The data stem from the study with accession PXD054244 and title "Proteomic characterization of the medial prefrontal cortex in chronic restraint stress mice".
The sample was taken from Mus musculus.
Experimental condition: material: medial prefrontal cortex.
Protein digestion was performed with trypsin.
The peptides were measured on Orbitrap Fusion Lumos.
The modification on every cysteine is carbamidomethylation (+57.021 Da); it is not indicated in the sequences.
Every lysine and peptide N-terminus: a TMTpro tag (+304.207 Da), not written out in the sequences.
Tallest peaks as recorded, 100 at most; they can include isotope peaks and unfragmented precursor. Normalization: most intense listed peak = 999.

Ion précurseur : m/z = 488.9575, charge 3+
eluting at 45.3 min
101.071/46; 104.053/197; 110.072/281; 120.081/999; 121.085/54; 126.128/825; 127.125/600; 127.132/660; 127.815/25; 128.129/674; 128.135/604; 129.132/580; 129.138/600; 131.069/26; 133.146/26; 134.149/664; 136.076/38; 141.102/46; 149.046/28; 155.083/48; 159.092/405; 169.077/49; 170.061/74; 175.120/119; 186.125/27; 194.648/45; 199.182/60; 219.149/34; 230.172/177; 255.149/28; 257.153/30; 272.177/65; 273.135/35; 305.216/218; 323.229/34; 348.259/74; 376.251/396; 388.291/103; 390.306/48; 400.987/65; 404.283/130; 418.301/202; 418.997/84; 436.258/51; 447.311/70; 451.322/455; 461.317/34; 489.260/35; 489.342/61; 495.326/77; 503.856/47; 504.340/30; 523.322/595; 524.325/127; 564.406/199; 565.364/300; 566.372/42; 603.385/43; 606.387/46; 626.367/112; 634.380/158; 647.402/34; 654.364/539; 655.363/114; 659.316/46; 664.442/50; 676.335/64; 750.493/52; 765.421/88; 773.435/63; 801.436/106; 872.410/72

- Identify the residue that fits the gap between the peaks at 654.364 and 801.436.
  The separation is 147.072, consistent with phenylalanine (F) at residue mass 147.068.

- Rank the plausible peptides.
    AFMFVNK, confident, 99%

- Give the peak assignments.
  Imm-F 120.081, reporter ion 126.128, reporter ion 128.129, reporter ion 134.149, reporter ion 127.132, reporter ion 128.135, reporter ion 129.138, reporter ion 127.125, b2+ 523.322, reporter ion 129.132, b3+ 654.364, y1+ 451.322, b1+ 376.251, y2+ 565.364, tag ion 305.216, Imm-M 104.053, b2+ isotope 524.325, b3+ isotope 655.363, a3+ 626.367, b4+ 801.436, a2+ 495.326, a1+ 348.259, a4+ 773.435, Imm-F isotope 121.085, y3+ 664.442, y2+ isotope 566.372, y3-NH3+ 647.402, reporter ion 133.146

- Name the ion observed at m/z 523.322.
  m/z 523.322 is due to b2+, that is, the first 2 residues (AF), charge 1+.

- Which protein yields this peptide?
  Spartin (Spart, Q8R1X6), residues 23 to 29.

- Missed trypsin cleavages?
  No missed sites.